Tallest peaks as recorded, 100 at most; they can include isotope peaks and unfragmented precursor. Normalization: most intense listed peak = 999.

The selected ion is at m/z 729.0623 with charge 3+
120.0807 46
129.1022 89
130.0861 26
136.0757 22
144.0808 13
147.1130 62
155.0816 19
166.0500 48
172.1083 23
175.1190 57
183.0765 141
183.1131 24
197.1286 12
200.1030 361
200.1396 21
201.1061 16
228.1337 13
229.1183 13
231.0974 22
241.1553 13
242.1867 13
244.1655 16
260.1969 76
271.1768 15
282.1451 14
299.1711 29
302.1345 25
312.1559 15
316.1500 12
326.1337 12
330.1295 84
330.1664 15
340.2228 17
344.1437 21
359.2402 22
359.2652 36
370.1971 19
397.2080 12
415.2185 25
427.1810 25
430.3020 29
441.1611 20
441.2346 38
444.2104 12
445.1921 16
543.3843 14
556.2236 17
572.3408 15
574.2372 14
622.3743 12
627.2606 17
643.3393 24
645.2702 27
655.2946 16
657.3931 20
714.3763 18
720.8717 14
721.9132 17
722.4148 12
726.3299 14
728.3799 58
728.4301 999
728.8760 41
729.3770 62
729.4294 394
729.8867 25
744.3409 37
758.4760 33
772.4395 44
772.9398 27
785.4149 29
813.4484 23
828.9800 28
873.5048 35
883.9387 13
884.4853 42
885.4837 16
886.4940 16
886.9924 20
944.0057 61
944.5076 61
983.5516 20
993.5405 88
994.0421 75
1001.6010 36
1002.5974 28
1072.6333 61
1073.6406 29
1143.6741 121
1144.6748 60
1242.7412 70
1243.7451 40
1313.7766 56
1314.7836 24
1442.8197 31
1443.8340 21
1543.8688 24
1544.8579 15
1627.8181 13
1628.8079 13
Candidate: AQVDDLTEAVAAKDSQLAVLK - 99%
Chemical formula: C94H161N25O34
Calculated monoisotopic mass: 2184.1638 Da
Precursor error: +0.6 ppm
Bonds covered: 18 of 20
Protein match: Golgin subfamily A member 5 (GOLGA5, Q8TBA6)
Protein positions: 285-305
Species: Homo sapiens
Precursor neutral mass: 2184.165 Da
Stretches of unproven order: A1-Q2, S15-Q16
Ions assigned: 129.1022 y1-H2O, 130.0861 y1-NH3, 147.1130 y1, 172.1083 a2, 183.0765 b2-NH3, 200.1030 b2, 200.1396 int(AK), 201.1061 b2 isotope, 228.1337 int(QV), 229.1183 int(DL), 231.0974 int(TE), 242.1867 y2-H2O, 260.1969 y2, 271.1768 a3, 282.1451 b3-NH3, 299.1711 b3, 302.1345 int(TEA), 312.1559 int(DLT-H2O), 330.1295 int(VDD), 330.1664 int(DLT), 344.1437 int(DDL), 359.2652 y3, 415.2185 int(LTEA), 430.3020 y4, 444.2104 int(DSQL), 445.1921 int(DDLT), 543.3843 y5, 572.3408 y11(2+), 657.3931 y13(2+), 721.9132 y14(2+), 722.4148 y14(2+) isotope, 726.3299 b7-NH3, 758.4760 y7, 772.4395 y15(2+), 772.9398 y15(2+) isotope, 828.9800 y16(2+), 873.5048 y8, 886.4940 y17(2+), 886.9924 y17(2+) isotope, 944.0057 y18(2+), 944.5076 y18(2+) isotope, 993.5405 y19(2+), 994.0421 y19(2+) isotope, 1001.6010 y9, 1002.5974 y9 isotope, 1072.6333 y10, 1073.6406 y10 isotope, 1143.6741 y11, 1144.6748 y11 isotope, 1242.7412 y12, 1243.7451 y12 isotope, 1313.7766 y13, 1314.7836 y13 isotope, 1442.8197 y14, 1443.8340 y14 isotope, 1543.8688 y15

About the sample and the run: Sample: Homo sapiens. Experimental condition: clinical group: histologically normal; time: fetal; material: gut; extract: basic reversed-phase peptide fractionation; method: basic reversed-phase fractionation, LTQ Orbitrap Elite; fraction: 08. For digestion, trypsin was used. MS2 fragmentation method: HCD.